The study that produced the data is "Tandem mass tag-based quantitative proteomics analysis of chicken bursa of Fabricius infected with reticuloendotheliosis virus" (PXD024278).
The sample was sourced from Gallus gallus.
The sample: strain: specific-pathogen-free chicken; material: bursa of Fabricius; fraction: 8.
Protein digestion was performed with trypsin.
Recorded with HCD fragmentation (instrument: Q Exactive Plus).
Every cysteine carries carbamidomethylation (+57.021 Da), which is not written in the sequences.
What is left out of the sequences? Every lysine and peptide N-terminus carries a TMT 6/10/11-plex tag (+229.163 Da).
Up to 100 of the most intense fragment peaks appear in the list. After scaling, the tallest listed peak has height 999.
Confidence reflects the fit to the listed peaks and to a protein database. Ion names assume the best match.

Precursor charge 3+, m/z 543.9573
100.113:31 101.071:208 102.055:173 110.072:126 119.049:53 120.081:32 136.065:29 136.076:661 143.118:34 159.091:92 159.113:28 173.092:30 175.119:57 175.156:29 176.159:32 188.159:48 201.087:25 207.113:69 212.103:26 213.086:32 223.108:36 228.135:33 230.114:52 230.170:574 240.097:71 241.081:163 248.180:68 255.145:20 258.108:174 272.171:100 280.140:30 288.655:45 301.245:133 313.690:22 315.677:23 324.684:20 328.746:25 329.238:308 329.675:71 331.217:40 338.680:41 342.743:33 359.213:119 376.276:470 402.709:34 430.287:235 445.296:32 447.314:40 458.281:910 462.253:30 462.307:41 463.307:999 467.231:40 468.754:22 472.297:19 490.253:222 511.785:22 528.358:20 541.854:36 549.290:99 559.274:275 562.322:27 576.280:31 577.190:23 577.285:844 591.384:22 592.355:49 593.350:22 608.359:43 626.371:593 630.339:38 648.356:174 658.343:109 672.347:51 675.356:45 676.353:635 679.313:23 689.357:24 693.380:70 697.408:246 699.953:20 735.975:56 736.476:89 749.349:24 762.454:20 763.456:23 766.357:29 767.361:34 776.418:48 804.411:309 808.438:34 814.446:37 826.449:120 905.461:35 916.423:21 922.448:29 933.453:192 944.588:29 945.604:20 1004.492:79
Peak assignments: {"y1 +K": 376.28, "y2 +S": 463.31, "y3 +Y": 626.37, "y3^2": 313.69, "y4 +A": 697.41, "y5 +E": 826.45, "b1 +E": 359.21, "b2 +M": 490.25, "b3 +S": 577.29, "b4 +V": 676.35, "b5 +Q": 804.41, "b6 +E": 933.45, "b7 +A": 1004.49, "y2-H2O": 445.30, "y3-H2O": 608.36, "y5-H2O": 808.44, "y6-H2O^2": 468.75, "b3-H2O": 559.27, "b4-H2O": 658.34, "b6-NH3": 916.42, "a1": 331.22, "a2": 462.25, "a3": 549.29, "a4": 648.36, "a5": 776.42, "a6": 905.46, "internal EA-CO": 173.09, "internal EA": 201.09, "internal VQ": 228.14, "internal QE-CO": 230.11, "internal QE-H2O": 240.10, "internal QE": 258.11, "imm. Q": 101.07, "imm. E": 102.06, "imm. Y": 136.08, "intact tag": 230.17}
Leading candidate: EMSVQEAYSK
Confidence in the match: 99%
Competing matches: nothing close
PTMs: only the fixed ones
Calculated mass: 1628.8486 Da
Explained intensity: 66%
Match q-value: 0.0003
Source protein: Desmoplakin (DSP, A0A8V0Y884)
Position in protein: 2480-2489
Protein's organism: Gallus gallus
Precursor neutral mass: 1628.850 Da